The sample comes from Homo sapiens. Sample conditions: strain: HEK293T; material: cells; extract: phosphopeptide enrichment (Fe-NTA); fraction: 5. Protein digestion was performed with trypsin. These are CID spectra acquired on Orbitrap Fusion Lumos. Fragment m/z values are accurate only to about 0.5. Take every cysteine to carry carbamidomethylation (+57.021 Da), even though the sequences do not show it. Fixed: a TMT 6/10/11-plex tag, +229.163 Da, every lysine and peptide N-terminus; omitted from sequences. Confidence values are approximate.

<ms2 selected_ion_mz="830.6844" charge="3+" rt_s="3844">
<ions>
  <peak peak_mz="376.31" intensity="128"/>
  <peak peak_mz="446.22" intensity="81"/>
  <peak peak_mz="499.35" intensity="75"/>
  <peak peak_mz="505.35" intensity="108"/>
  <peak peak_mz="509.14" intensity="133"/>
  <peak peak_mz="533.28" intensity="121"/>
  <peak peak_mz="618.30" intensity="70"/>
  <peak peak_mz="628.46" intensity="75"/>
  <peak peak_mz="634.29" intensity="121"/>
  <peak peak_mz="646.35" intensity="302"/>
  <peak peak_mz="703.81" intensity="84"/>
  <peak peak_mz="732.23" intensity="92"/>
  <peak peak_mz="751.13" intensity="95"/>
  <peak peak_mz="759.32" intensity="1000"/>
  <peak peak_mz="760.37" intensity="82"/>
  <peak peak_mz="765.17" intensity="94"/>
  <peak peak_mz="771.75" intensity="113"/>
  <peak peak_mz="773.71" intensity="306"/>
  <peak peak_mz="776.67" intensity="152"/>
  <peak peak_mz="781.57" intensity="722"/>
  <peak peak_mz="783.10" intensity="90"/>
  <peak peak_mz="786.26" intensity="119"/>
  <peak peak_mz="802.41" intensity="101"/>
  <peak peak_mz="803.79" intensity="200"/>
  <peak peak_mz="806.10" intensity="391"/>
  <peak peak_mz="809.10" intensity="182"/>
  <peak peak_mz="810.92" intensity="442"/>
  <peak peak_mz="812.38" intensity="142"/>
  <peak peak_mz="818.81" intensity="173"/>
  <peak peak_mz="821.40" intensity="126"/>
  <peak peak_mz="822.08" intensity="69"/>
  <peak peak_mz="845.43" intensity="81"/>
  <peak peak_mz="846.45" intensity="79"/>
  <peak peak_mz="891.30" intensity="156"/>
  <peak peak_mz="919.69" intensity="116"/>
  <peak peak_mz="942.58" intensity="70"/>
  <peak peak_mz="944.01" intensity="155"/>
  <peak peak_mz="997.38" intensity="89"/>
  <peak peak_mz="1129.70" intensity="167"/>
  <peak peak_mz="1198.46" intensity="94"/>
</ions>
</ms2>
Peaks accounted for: {"y5": 509.14, "y9": 891.30, "y9(2+)": 446.22, "y12(2+) +YGT[+79.9663]": 646.35, "y14(2+) +GG": 703.81, "b7": 997.38, "b7(2+)": 499.35, "b10 +SGG": 1198.46, "b13-H3PO4(2+)": 751.13, "b17-H3PO4(2+)": 942.58}
Possible peptides:
#1 MGMGNNYSGGYGT[+79.9663]PDGLGGYGR, fairly high, 85%
Precursor error: -1.2 ppm; Backbone bonds with an ion: 5 of 21; Protein match: Heterogeneous nuclear ribonucleoprotein H3 (HNRNPH3, P31942); Species: Homo sapiens; Residues the ladder does not order: M1-Y7, Y11-T13, P14-L17, G18-R22